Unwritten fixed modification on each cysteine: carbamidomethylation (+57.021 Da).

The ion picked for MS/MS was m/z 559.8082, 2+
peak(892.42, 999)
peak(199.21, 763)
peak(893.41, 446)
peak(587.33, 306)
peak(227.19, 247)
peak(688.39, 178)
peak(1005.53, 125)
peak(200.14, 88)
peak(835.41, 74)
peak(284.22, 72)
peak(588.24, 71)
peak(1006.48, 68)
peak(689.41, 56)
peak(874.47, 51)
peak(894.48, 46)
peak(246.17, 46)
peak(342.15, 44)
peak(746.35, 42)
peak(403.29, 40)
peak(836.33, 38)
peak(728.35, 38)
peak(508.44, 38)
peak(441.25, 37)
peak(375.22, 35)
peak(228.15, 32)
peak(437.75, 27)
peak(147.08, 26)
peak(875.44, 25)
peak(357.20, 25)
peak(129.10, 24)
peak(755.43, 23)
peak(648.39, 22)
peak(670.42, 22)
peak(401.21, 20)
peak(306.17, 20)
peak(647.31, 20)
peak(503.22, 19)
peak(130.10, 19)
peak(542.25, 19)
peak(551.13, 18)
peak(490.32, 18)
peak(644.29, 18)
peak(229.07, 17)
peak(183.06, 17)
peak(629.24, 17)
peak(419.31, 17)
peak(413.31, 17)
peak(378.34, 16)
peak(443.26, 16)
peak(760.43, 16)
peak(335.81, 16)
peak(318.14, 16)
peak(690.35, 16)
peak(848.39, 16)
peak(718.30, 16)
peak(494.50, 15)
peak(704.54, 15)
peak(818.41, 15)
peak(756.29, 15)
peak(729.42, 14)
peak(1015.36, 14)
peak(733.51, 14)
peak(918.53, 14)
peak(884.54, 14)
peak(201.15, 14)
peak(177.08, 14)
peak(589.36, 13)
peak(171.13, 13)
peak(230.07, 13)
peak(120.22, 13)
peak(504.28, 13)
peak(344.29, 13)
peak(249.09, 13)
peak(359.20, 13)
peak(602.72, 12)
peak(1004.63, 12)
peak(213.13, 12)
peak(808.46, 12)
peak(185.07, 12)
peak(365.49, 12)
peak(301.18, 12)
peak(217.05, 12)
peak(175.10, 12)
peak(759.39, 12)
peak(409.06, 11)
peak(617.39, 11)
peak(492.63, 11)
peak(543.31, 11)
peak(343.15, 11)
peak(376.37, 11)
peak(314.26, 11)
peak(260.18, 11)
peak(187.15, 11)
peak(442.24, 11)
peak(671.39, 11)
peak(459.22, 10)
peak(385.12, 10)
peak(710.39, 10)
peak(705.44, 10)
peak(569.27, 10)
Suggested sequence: LLGFTPN[+0.9840]EVK
Confidence: 0.99
Error: -0.1 ppm | Matched intensity: 73% | Backbone bonds with an ion: 8 of 9 | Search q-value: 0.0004 | Neutral mass: 1117.602 Da | Order taken from the database: P6-N7
Matched peaks: y1 (147.08) | y2 (246.17) | y3 (375.22) | y5 (587.33) | y6 (688.39) | y7 (835.41) | y8 (892.42) | y9 (1005.53) | b2 (227.19) | b3 (284.22) | y1-H2O (129.10) | y3-H2O (357.20) | y6-H2O (670.42) | y8-H2O (874.47) | a2 (199.21) | a4 (403.29) | y3 isotope (376.37) | y5 isotope (588.24) | y6-H2O isotope (671.39) | y6 isotope (689.41) | y7 isotope (836.33) | y8 isotope (893.41) | y9 isotope (1006.48)

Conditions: Cleavage enzyme: trypsin. Acquired on Orbitrap Fusion with HCD. Fragment m/z values are accurate only to about 0.5.